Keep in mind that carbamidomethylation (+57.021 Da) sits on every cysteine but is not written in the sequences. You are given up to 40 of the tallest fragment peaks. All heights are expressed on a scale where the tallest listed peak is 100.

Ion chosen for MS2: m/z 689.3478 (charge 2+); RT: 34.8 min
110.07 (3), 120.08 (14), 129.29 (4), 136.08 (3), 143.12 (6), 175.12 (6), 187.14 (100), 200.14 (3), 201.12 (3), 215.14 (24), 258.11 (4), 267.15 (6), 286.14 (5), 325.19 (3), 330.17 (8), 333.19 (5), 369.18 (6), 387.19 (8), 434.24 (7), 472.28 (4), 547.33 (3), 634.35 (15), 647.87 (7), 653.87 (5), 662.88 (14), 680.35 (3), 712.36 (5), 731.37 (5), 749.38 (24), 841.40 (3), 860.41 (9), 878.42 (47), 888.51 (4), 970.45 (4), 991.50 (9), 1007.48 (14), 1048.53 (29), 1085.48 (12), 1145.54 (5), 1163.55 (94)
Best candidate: TIDGLEDSLTSAR
ID confidence: 0.99
Calculated monoisotopic mass: 1376.6783 Da
Explained intensity: 77%
Bond coverage: 9 of 12
Order taken from the database: T1-I2, S8-L9, S11-A12
Ion assignments:
ion	m/z
a2	187.14
y11	1163.55
y8	878.42
y10	1048.53
y7	749.38
b2	215.14
y6	634.35
y9	991.50
y8-H2O	860.41
b4	387.19
b3	330.17
y4	434.24
b4-H2O	369.18
y1	175.12
y7-H2O	731.37
internal IDG	286.14
y11-H2O	1145.54
y3	333.19
internal SL	201.12
precursor-H2O 2+	680.35
Probably co-isolated: FFDEESYSSLR (2+), giving y6 712.36, y7 841.40, y8 970.45, y9 1085.48

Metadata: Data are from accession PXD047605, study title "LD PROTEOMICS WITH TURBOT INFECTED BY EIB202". The specimen is from Scophthalmus maximus. Recorded for this sample: material: liver lipid droplets; time: 48 hours post-injection; treatment: PBS injection (control). The protease here was trypsin. The instrument was Q Exactive HF, and the fragmentation method was HCD.